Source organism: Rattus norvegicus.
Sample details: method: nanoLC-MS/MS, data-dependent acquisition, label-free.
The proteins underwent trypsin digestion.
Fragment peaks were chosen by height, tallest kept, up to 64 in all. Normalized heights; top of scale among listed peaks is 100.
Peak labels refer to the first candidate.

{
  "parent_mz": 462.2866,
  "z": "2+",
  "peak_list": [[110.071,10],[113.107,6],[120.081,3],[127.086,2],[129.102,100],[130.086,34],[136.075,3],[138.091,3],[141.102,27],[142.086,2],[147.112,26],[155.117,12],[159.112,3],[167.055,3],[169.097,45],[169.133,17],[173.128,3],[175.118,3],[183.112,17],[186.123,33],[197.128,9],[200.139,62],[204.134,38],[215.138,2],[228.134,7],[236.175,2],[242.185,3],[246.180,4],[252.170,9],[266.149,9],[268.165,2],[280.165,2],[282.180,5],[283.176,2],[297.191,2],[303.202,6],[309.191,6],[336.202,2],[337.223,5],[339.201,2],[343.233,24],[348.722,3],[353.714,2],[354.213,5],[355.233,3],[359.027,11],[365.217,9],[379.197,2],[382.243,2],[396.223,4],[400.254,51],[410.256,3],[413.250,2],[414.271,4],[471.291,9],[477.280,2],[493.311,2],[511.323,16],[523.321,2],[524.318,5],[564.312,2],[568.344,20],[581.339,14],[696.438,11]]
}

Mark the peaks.
m/z 147.112: y1
m/z 246.180: y2
m/z 343.233: y3
m/z 414.271: y4
m/z 511.323: y5
m/z 696.438: y6
m/z 348.722: y6++
m/z 228.134: b2
m/z 413.250: b3
m/z 581.339: b5
m/z 129.102: y1-H2O
m/z 130.086: y1-NH3
m/z 396.223: b3-NH3
m/z 564.312: b5-NH3
m/z 200.139: a2
m/z 266.149: int PAP
m/z 268.165: int APV
m/z 354.213: int K[Carbamidomethyl]PA
m/z 365.217: int PAPV

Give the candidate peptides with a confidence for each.
NLK[Carbamidomethyl]PAPVK (highly likely, 90%)

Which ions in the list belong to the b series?
b2, b3 and b5.

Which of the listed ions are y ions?
y1, y2, y3, y4, y5 and y6.